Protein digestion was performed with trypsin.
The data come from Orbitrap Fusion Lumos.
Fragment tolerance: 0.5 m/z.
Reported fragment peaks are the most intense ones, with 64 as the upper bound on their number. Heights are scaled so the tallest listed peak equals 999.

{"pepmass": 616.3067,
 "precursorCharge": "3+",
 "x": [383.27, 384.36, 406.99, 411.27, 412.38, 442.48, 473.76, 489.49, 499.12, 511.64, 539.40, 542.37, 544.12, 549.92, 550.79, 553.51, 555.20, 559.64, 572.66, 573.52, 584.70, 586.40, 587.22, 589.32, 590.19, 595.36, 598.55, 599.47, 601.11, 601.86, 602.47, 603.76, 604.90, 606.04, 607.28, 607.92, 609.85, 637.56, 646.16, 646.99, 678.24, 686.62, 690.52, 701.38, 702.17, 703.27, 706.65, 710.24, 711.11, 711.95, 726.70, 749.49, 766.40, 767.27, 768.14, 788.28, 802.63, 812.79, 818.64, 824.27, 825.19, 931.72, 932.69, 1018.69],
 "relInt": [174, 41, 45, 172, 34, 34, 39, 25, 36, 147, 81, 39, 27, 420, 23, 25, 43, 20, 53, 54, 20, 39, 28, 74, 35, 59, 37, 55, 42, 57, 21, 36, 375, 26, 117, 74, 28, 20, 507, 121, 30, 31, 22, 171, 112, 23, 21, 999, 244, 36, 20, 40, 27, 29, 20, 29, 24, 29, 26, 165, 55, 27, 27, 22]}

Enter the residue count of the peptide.
17 residues in total.

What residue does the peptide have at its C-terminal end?
Lysine (K)

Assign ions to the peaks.
646.16 y(12)++ | 710.24 y(13)++ +Q | 511.64 y(14)+++ +I | 824.27 y(15)++ +D | 549.92 y(15)+++ | 411.27 b(4)-H2O+ | 539.40 b(5)-H2O+ | 412.38 b(4)-H2O+ 13C

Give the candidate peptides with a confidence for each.
EADIQM[+15.9949]M[+15.9949]LASAVHLGTK
Est. probability: 0.99
Other candidates: nothing close

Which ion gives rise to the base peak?
m/z 710.24 is y(13)++: the last 13 residues (QMMLASAVHLGTK), charge 2+.

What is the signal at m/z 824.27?
It is y(15)++ at m/z 824.27: the last 15 residues (DIQMMLASAVHLGTK), charge 2+.

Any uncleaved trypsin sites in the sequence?
Zero.

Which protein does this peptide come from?
40S ribosomal protein SA (SELMODRAFT_36118, D8R6P7), residues 6 to 22.